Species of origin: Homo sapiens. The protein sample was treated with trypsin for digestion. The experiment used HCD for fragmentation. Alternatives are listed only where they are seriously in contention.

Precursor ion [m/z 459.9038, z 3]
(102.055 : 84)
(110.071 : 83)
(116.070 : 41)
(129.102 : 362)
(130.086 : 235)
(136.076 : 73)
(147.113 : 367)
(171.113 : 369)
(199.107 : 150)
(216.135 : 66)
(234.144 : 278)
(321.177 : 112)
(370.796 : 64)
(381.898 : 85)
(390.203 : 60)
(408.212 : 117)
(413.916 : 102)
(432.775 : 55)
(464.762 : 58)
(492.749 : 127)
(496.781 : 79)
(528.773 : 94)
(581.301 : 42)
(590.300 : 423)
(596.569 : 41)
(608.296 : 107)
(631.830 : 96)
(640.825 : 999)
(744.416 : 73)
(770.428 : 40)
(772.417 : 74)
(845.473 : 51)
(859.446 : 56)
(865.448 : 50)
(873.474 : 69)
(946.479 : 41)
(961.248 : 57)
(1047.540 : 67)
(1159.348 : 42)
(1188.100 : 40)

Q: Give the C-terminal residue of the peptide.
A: Lysine, K.

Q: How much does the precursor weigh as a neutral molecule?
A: 1376.690 Da, i.e. (m/z − 1.00728) × 3.

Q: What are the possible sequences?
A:
* PTSARSGLAESSSK (confidence 99%)

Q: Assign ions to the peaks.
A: Imm-E at 102.055, y1-H2O at 129.102, y1-NH3 at 130.086, y1 at 147.113, a2 at 171.113, b2 at 199.107, y2-H2O at 216.135, y2 at 234.144, y3 at 321.177, y4-H2O at 390.203, y4 at 408.212, y12-H2O 2+ at 581.301, y12 2+ at 590.300, y6 at 608.296, y13-H2O 2+ at 631.830, y13 2+ at 640.825, b8 at 770.428

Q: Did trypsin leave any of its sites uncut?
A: No cut occurred after R5, so the count is 1.

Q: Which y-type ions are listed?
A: y1, y2, y3, y4, y6, y12 and y13.

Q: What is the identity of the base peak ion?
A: m/z 640.825 is identified as y13 2+, representing the last 13 residues (TSARSGLAESSSK), charge 2+.